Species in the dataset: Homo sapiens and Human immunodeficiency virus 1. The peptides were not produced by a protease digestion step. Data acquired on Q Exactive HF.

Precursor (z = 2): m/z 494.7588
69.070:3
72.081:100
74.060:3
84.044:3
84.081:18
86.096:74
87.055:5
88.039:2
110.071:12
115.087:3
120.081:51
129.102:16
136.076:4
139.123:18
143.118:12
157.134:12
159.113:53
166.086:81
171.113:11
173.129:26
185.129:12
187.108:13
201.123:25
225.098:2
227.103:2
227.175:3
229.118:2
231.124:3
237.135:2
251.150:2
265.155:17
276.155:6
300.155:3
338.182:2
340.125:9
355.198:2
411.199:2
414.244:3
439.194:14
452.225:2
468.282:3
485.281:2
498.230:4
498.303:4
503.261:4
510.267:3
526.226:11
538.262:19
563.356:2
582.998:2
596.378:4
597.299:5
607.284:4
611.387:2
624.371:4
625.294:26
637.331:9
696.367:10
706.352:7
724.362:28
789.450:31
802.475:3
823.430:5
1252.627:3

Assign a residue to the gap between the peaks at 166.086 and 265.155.
Gap: 99.069 | Match: valine (V) | Residue mass: 99.068

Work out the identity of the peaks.
166.086 -> y1 | 265.155 -> y2 | 187.108 -> b2 | 526.226 -> b5 | 625.294 -> b6 | 724.362 -> b7 | 823.430 -> b8 | 607.284 -> b6-18 | 706.352 -> b7-18 | 159.113 -> a2 | 498.230 -> a5 | 597.299 -> a6 | 696.367 -> a7 | 237.135 -> HV internal | 340.125 -> SDH internal | 439.194 -> VSDH internal | 72.081 -> imm(V) | 88.039 -> imm(D) | 110.071 -> imm(H) | 120.081 -> imm(F)

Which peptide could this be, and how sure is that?
SVSDHVVVF, probability 0.95

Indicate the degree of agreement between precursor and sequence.
The error is +0.5 ppm, given a calculated m/z of 494.7585.

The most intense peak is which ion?
m/z 72.081 is due to imm(V), that is, the immonium ion of valine.

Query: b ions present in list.
b2, b5, b6, b7 and b8.

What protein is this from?
Kell blood group glycoprotein (KEL, P23276, Homo sapiens), residues 544 to 552.